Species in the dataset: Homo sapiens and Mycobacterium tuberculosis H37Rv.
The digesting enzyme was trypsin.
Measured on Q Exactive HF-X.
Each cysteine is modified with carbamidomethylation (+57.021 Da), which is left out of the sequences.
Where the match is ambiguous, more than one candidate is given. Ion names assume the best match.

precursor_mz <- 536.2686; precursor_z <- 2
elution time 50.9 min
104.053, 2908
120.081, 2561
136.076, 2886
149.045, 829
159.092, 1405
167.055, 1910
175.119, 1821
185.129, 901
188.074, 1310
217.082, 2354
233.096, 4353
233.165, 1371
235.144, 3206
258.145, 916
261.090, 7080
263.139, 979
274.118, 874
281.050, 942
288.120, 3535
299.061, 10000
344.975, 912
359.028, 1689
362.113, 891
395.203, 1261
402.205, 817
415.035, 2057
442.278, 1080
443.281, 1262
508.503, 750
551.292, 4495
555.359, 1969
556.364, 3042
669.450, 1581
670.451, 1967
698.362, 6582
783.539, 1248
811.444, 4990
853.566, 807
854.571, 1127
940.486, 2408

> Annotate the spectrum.
104.05 M immonium, 120.08 F immonium, 136.08 Y immonium, 175.12 y1, 233.10 a2, 261.09 b2, 395.20 y3, 551.29 y5, 698.36 y6, 811.44 y7, 940.49 y8

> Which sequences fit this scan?
  MEIFGVGYR - 99%

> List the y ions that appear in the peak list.
y1, y3, y5, y6, y7 and y8.

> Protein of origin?
Large ribosomal subunit protein uL6 (rplF, P9WH81, Mycobacterium tuberculosis), residues 88 to 96.